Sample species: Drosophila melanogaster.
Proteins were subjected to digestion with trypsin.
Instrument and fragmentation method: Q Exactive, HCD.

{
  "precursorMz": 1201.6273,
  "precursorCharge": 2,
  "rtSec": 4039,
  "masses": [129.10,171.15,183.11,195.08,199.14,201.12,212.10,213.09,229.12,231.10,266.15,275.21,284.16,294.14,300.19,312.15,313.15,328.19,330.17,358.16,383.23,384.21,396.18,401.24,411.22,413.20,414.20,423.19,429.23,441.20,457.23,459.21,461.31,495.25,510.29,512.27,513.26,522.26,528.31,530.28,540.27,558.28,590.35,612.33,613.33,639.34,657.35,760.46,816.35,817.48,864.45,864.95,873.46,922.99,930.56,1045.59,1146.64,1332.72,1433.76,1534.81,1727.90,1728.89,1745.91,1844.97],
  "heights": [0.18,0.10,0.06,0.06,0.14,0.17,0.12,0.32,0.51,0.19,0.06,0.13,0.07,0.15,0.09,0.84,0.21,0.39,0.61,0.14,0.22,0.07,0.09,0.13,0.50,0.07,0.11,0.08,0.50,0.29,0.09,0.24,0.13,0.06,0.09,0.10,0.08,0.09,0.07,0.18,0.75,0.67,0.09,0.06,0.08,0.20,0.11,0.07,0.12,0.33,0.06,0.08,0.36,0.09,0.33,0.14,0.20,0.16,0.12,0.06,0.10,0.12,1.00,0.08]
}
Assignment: ETVVEVPNTTWTDIGGLESVKK
Estimated probability: 99%
Alternatives: none
Mass error: +1.0 ppm; Intensity explained: 80%; Backbone bonds with an ion: 16 of 21; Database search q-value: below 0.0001; Precursor neutral mass: 2401.240 Da
What each peak is: 1745.91 y(16)+, 312.15 b(3)-H2O+, 540.27 b(5)-H2O+, 558.28 b(5)+, 330.17 b(3)+, 229.12 internal VE, 429.23 b(4)+, 411.22 b(4)-H2O+, 328.19 internal VVE, 873.46 y(16)++, 930.56 y(9)+, 817.48 y(8)+, 213.09 b(2)-H2O+, 1146.64 y(11)+, 639.34 b(6)-H2O+, 231.10 b(2)+, 129.10 y(1)-H2O+, 530.28 a(5)+, 201.12 internal TV, 1332.72 y(12)+, 199.14 internal VV, 1045.59 y(10)+, 461.31 y(4)+, 275.21 y(2)+, 401.24 a(4)+, 1433.76 y(13)+, 212.10 internal PN, 1728.89 y(16)-NH3+, 414.20 internal PNTT, 657.35 b(6)+, 171.15 internal VV-CO, 1727.90 y(16)-H2O+, 922.99 y(17)++, 300.19 internal TVV, 590.35 y(5)+, 1844.97 y(17)+, 864.95 y(16)-NH3++, 760.46 y(7)+, 1534.81 y(14)+, 864.45 y(16)-H2O++, 183.11 internal TV-H2O